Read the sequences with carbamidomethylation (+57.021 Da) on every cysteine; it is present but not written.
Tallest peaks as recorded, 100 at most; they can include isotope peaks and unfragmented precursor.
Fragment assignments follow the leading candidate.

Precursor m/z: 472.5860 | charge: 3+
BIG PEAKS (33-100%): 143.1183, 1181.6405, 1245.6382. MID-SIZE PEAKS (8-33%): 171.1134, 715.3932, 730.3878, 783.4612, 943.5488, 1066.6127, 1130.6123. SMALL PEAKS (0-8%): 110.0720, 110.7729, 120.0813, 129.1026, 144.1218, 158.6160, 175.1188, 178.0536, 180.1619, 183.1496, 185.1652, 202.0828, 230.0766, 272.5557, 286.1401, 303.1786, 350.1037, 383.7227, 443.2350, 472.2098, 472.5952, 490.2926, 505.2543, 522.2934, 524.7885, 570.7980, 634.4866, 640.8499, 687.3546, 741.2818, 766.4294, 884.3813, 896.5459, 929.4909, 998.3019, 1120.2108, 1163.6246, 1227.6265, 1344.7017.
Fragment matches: 175.12 y1; 303.18 y2; 783.46 y7; 896.55 y8; 522.29 y9++; 1130.61 y10; 1245.64 y11; 1344.70 y12; 171.11 b2; 286.14 b3; 766.43 y7-NH3; 383.72 y7-NH3++; 490.29 y9-CH4SO++; 1066.61 y10-CH4SO; 1181.64 y11-CH4SO; 1227.63 y11-H2O; 143.12 a2; 350.10 DSM(+15.99) internal; 144.12 a2 isotope
Possible sequences:
#1 AVDSM(+15.99)IPIGRGQR 0.99
Molecular formula: C58H102N20O19S; Calculated mass: 1414.7351 Da; Error: +0.8 ppm; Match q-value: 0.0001; Protein: ATP synthase subunit alpha (atpA, P0ABB2); Residues: 152-164; Neutral mass: 1414.736 Da

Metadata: Sample source (organism): Escherichia coli. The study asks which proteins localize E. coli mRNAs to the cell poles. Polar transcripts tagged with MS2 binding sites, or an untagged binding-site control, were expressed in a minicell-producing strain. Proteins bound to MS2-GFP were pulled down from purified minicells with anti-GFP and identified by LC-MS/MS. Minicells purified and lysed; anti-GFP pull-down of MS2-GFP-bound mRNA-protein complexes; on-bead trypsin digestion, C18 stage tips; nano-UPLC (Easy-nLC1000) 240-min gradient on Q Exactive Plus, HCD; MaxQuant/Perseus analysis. Experimental condition: strain: chi1488 (minicell-producing); material: minicells (cell poles); extract: anti-GFP pull-down of MS2-GFP-bound RNA, on-bead tryptic digest. Digestion: trypsin. The instrument in this experiment was Q Exactive Plus. Multiply charged fragments may be listed at their singly charged m/z, since the data were charge-deconvoluted.